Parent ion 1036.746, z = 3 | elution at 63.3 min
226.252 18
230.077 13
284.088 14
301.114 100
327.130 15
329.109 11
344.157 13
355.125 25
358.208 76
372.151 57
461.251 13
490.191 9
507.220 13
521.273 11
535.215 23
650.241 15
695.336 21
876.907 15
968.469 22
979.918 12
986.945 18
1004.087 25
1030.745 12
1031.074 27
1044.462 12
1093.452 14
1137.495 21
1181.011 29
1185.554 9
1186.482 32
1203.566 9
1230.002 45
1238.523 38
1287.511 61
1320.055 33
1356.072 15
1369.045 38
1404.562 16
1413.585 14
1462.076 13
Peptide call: ANDAYDSGEDGYDS(+79.97)SRDEISSVSSYPNK - 45%; else ANDAYDSGEDGYDSS(+79.97)RDEISSVSSYPNK - 40%
These differ only in where the modification sits.
Observed mass: 3107.216 Da
Fragment annotation for the first candidate: 358.208: y3; 521.273: y4; 695.336: y6; 968.469: y9; 1093.452: y19++; 1186.482: y21++; 1230.002: y22++; 1287.511: y23++; 1369.045: y24++; 1404.562: y25++; 1462.076: y26++; 301.114: b3; 372.151: b4; 535.215: b5; 650.241: b6; 876.907: y16-H3PO4++; 986.945: y18-H3PO4++; 1044.462: y19-H3PO4++; 1137.495: y21-H3PO4++; 1181.011: y22-H3PO4++; 1238.523: y23-H3PO4++; 1320.055: y24-H3PO4++; 284.088: b3-NH3; 355.125: b4-NH3; 344.157: a4; 507.220: a5; 1004.087: precursor-H3PO4+++; 1030.745: precursor-H2O+++; 1031.074: precursor-NH3+++; 230.077: internal ND

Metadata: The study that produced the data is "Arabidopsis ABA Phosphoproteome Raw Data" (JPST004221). The sample under study is from Arabidopsis thaliana. Experimental condition: strain: Col-0; genotype: wild type; material: root; treatment: abscisic acid (ABA); dose: 50 µM; time: 0 min; extract: phosphopeptide enrichment (HAMMOC). The peptides result from digestion with trypsin. Spectra from Q Exactive, fragmentation method HCD.